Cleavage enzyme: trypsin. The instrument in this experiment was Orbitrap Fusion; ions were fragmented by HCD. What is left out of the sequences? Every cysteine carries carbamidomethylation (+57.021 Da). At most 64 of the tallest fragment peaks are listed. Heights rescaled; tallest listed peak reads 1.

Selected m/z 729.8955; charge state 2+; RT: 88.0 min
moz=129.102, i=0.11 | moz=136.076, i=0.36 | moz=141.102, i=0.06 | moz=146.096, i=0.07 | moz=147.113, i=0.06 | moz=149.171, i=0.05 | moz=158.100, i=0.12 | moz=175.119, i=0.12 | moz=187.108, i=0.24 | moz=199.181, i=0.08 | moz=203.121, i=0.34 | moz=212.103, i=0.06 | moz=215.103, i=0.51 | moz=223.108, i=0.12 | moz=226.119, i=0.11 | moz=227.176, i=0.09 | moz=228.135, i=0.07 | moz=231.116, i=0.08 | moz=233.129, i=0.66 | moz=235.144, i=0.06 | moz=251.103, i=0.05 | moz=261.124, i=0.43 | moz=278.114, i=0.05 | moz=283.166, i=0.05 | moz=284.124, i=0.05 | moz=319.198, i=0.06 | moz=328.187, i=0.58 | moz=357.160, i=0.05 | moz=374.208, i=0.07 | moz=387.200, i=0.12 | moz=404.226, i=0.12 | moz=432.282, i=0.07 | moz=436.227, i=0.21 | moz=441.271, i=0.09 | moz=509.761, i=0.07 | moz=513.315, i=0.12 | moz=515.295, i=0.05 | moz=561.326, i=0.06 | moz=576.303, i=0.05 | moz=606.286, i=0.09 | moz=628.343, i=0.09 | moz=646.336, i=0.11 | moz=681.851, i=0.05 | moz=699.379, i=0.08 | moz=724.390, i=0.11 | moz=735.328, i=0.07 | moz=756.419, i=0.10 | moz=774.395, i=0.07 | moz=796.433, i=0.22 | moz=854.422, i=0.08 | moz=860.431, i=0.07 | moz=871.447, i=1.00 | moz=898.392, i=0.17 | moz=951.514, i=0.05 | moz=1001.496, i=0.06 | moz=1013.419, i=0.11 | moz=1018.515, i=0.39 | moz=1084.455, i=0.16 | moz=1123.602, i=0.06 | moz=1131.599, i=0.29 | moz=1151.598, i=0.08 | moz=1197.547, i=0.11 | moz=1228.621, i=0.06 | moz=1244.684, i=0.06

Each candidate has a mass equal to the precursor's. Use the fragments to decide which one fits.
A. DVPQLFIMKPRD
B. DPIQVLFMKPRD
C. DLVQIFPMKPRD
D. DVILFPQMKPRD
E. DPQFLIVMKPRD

Option D. Count the b and y ions that match: 5 for A, 3 for B, 5 for C, 13 for D and 3 for E.

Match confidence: 99%
Identified fragments: 387.200: y3, 515.295: y4, 646.336: y5, 774.395: y6, 871.447: y7, 436.227: y7^2, 1018.515: y8, 509.761: y8^2, 1131.599: y9, 1244.684: y10, 215.103: b2, 328.187: b3, 441.271: b4, 854.422: y7-NH3, 1001.496: y8-NH3, 796.433: b7-NH3, 187.108: a2, 199.181: int IL-CO, 226.119: int PQ, 227.176: int IL, 357.160: int PQM
Looks chimeric with: MVYNNLYELTAK (2+), giving 147.113: y1, 231.116: b2, 319.198: y3, 432.282: y4, 561.326: y5, 724.390: y6, 951.514: y8, 1228.621: y10